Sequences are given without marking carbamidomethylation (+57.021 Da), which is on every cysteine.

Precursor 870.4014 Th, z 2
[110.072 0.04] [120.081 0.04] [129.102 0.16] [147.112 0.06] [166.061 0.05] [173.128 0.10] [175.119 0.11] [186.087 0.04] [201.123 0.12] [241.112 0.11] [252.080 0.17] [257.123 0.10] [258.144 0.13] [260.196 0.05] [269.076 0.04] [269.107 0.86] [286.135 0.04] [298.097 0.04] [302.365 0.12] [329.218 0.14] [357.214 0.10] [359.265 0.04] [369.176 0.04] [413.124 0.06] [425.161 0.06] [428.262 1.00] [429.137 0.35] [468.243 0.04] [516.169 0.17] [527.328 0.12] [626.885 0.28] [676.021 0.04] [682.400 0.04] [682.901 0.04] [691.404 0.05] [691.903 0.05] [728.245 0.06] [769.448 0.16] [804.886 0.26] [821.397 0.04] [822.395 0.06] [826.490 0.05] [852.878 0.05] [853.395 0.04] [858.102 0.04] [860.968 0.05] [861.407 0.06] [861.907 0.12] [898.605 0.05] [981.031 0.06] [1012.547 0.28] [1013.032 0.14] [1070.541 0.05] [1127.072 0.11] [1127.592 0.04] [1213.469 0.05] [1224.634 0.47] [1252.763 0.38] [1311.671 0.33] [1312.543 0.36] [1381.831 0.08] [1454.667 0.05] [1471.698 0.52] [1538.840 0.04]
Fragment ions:
- y1, 175.119
- y4, 428.262
- y5, 527.328
- y7, 826.490
- y9, 1012.547
- y10, 1127.592
- y11, 1224.634
- y12, 1311.671
- y13, 1471.698
- y14^2+, 804.886
- b2, 269.107
- b3, 429.137
- b4, 516.169
- b6, 728.245
- b10, 1213.469
- b11, 1312.543
- y13-NH3, 1454.667
- a2, 241.112
- parent-H2O^2+, 861.407
- internal HC, 298.097
- imm(H), 110.072
- parent-H2O^2+ M+1, 861.907
Top hit: MHCSPDGEWLVPVGR
Confidence: firm, 99%
Molecular formula: C75H114N22O22S2
Calculated monoisotopic mass: 1738.7919 Da
Mass error: -2.1 ppm
Matched intensity: 60%
Backbone bonds with an ion: 10 of 14
Source protein: Ephrin type-A receptor 1 (EPHA1, P21709)
Taxon: Homo sapiens
Observed mass: 1738.788 Da

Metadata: Source species: Homo sapiens. Experimental condition: material: cultured breast cancer cells. Digestion of the proteins employed trypsin. Spectra were acquired by HCD fragmentation.